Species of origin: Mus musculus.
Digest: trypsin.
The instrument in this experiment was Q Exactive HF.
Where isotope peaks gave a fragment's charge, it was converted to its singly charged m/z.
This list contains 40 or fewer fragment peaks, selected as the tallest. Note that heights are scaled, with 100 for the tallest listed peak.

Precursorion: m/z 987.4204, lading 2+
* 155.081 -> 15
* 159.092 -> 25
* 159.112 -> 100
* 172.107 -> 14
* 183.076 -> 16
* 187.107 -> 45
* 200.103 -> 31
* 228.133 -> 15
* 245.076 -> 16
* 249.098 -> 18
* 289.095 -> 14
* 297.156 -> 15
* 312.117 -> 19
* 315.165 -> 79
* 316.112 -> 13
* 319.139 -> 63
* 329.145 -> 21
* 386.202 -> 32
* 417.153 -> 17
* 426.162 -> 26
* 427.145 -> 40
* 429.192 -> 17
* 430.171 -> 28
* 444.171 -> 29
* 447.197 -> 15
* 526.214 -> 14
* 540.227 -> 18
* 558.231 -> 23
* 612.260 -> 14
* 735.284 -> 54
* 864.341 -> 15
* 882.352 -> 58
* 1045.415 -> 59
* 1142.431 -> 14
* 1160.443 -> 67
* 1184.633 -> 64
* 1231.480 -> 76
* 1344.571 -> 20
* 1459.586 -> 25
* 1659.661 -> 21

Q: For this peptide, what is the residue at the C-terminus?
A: The residue is tyrosine (Y).

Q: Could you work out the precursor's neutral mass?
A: The expression (m/z − 1.00728) × 2 evaluates to 1972.826 Da.

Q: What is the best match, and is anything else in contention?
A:
1) SVQAEDLADYFC(+57.02)QQHY (99%)

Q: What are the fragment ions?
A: 159.112 -> a2, 172.107 -> internal-QA-CO, 187.107 -> b2, 200.103 -> internal-QA, 228.133 -> internal-VQ, 245.076 -> internal-ED, 289.095 -> internal-C(+57.02)Q, 297.156 -> b3-H2O, 315.165 -> b3, 316.112 -> internal-AED, 319.139 -> y2, 329.145 -> internal-QAE, 386.202 -> b4, 417.153 -> internal-C(+57.02)QQ, 426.162 -> internal-DYF, 430.171 -> y3-NH3, 444.171 -> internal-QAED, 447.197 -> y3, 558.231 -> y4-NH3, 612.260 -> b6-H2O, 735.284 -> y5, 882.352 -> y6, 1045.415 -> y7, 1142.431 -> y8-H2O, 1160.443 -> y8, 1231.480 -> y9, 1344.571 -> y10, 1459.586 -> y11, 1659.661 -> y13

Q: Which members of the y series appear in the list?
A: y2, y3, y5, y6, y7, y8, y9, y10, y11 and y13.

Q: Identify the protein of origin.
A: B cell antigen receptor (A2N1N1), residues 102 to 117 (not unique: other genes encoding it, 1).